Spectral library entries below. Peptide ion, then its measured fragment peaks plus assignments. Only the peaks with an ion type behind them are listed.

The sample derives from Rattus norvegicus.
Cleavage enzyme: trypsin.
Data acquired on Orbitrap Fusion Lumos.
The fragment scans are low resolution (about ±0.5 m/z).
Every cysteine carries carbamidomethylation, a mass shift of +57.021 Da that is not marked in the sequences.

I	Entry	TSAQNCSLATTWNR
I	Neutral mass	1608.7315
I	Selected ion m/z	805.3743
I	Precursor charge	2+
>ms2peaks
475.3:417 y3 | 576.4:950 y4 |
677.4:991 y5 | 678.4:269 y5 iso1 |
748.5:999 y6 | 749.4:272 b7 |
796.1:565 precursor-H2O++ | 845.3:267 b8-NH3 |
862.5:526 b8 | 948.7:478 y8 |
1108.6:336 y9 | 1222.6:381 y10
$$$$
Match confidence: 99%

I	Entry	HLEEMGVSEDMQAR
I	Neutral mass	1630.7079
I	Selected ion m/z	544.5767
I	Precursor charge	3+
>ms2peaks
246.3:195 y2 | 349.4:96 b6++ |
374.3:269 y3 | 399.0:884 b7++ |
410.0:150 y7-H2O++ | 418.9:999 y7++ |
433.4:100 b8-H2O++ | 442.5:500 b8++ |
468.4:98 y8++ | 497.9:467 b9-H2O++ |
505.4:303 y4 | 506.5:113 y4 iso1 |
538.8:222 precursor-H2O+++ | 564.5:125 b10++ |
620.4:653 y5 | 621.4:228 y5 iso1 |
630.1:218 b11++ | 640.4:117 b5 |
694.1:210 b12++ | 697.4:537 b6 |
698.4:248 b6 iso1 | 729.6:287 b13++ |
749.4:286 y6 | 750.4:142 y6 iso1 |
796.4:874 b7 | 797.4:383 b7 iso1 |
836.4:581 y7 | 837.4:269 y7 iso1
$$$$
Match confidence: 99%